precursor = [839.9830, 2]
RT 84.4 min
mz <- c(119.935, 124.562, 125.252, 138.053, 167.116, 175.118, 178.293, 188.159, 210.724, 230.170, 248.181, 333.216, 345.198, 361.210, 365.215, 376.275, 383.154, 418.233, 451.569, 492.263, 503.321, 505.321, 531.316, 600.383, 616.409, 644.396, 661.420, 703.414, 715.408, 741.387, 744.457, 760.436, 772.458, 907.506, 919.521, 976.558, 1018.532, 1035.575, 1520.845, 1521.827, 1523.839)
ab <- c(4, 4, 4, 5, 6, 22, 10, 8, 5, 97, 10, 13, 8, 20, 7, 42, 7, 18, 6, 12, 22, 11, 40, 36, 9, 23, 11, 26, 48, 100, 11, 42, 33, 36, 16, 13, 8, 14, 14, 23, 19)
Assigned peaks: y1 376.275; y2 505.321; y4 703.414; y5 760.436; y6 907.506; y7 1035.575; b1 361.210; b2 418.233; b3 531.316; b4 644.396; b5 772.458; b6 919.521; b7 976.558; y7-NH3 1018.532; a1 333.216; a3 503.321; a4 616.409; a5 744.457; intact tag 230.170
Peptide candidates: {"(tmt)-MGLLQFGPTEK(tmt)": "almost certain, 99%"}
Elemental formula: C71[13C]8H129N15[15N]2O20S
Precursor error: -0.9 ppm
Bonds covered: 9 of 10
Precursor neutral mass: 1677.951 Da
Termini: one end was not made by the enzyme
Order taken from the database: P8-T9

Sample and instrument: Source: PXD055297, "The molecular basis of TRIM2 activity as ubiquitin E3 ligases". The study covers Homo sapiens and Mus musculus. Recorded for this sample: method: TMT isobaric labelling, high pH reversed-phase fractionation, nanoLC-MS/MS DDA; fraction: fraction 7. The digestion used trypsin. The fragmentation method was HCD.